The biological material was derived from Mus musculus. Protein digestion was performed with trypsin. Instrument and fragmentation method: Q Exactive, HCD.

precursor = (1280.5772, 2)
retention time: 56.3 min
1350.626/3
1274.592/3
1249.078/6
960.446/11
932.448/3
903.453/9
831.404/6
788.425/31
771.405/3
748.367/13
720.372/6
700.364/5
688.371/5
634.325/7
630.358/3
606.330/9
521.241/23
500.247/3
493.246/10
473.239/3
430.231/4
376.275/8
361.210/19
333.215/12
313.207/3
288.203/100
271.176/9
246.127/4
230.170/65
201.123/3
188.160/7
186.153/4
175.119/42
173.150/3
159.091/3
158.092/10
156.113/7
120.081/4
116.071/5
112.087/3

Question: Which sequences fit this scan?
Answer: [TMT6plex]-MC[Carbamidomethyl]INM[Oxidation]EWGAFGDDGTLNDIR
Chance of being right: 0.99
Runners-up: none in contention

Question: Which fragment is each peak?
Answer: 288.20 -> y2+, 230.17 -> tag ion, 175.12 -> y1+, 788.43 -> y7+, 521.24 -> b2+, 361.21 -> b1+, 748.37 -> b4+, 333.22 -> a1+, 960.45 -> b6-CH4SO+, 158.09 -> y1-NH3+, 493.25 -> a2+, 271.18 -> y2-NH3+, 903.45 -> y8+, 606.33 -> a3+, 634.33 -> b3+, 831.40 -> b5-CH4SO+, 720.37 -> a4+, 120.08 -> Imm-F, 112.09 -> Imm-R-NH3, 630.36 -> y5+, 500.25 -> y4-NH3+, 1350.63 -> y13+, 771.41 -> y7-NH3+, 159.09 -> Imm-W, 1274.59 -> b9-CH4SO+

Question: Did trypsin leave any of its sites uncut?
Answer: None.

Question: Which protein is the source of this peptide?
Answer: Hexokinase-2 (Hk2, O08528), residues 255 to 274.